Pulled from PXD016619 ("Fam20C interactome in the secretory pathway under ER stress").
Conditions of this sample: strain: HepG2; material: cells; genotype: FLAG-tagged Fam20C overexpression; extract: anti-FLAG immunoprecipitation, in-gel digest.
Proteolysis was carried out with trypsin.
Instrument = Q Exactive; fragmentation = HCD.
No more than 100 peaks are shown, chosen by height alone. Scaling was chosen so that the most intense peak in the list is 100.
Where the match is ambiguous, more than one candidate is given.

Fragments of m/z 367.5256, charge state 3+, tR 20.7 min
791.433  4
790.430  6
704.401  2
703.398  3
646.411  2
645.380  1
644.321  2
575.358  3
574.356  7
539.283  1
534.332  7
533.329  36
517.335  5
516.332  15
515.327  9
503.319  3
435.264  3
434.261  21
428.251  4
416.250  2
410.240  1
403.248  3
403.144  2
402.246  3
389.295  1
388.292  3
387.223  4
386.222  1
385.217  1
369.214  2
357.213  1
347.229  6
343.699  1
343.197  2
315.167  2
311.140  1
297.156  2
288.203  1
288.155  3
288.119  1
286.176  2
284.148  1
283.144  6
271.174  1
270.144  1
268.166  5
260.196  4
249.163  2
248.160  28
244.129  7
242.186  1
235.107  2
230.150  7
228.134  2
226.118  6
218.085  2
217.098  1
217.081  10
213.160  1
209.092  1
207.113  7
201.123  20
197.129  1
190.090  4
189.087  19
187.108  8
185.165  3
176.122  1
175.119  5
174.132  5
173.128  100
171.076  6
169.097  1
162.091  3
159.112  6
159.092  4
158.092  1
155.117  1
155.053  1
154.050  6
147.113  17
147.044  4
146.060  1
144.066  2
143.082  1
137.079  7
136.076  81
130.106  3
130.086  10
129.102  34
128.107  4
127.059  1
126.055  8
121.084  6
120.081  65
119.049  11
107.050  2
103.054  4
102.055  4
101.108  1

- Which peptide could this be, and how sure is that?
    YFSEADKIK | 99%

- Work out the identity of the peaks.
  147.113	y1
260.196	y2
388.292	y3
503.319	y4
574.356	y5
703.398	y6
790.430	y7
311.140	b2
129.102	y1-H2O
130.086	y1-NH3
242.186	y2-H2O
343.197	y6-H2O^2+
283.144	a2
288.119	int(SEA)
315.167	int(ADK)
357.213	int(DKI)
403.144	int(SEAD)
428.251	int(ADKI)
101.108	imm. K
102.055	imm. E
120.081	imm. F
136.076	imm. Y
121.084	imm. F isotope
130.106	y1-H2O isotope
137.079	imm. Y isotope
284.148	a2 isotope
343.699	y6-H2O^2+ isotope
389.295	y3 isotope
575.358	y5 isotope
704.401	y6 isotope
791.433	y7 isotope

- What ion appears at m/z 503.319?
  m/z 503.319 = y4; the last 4 residues (DKIK), charge 1+.